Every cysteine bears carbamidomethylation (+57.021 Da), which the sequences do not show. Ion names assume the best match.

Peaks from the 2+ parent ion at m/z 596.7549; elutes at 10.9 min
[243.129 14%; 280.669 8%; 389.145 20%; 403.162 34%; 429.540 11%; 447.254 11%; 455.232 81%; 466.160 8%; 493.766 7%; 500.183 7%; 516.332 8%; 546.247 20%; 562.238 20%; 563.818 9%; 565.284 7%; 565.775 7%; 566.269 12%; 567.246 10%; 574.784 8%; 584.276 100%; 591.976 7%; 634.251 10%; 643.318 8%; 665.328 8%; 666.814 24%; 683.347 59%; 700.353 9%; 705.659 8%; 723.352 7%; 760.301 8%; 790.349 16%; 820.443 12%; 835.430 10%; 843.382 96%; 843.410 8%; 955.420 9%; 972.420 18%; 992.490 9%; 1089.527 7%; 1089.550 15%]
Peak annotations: y4 (562.238) | y6 (790.349) | b2 (243.129) | b3 (403.162)
Peptide: LECVEP[Oxidation]NCR
Est. probability: 0.35

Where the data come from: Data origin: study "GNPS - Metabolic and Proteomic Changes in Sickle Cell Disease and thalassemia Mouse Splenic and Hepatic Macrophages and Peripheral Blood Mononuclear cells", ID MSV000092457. Sample species: Mus musculus. Macrophages isolated from spleen and liver, plus peripheral blood mononuclear cells, from mice; metabolomic and proteomic LC-MS on a timsTOF Pro 2. Sample conditions: material: spleen macrophages; health: beta-thalassemia; genotype: Hbbth3/+ (heterozygous beta1/beta2 globin deletion). Digestion was done with trypsin. Instrument for these spectra: timsTOF Pro 2.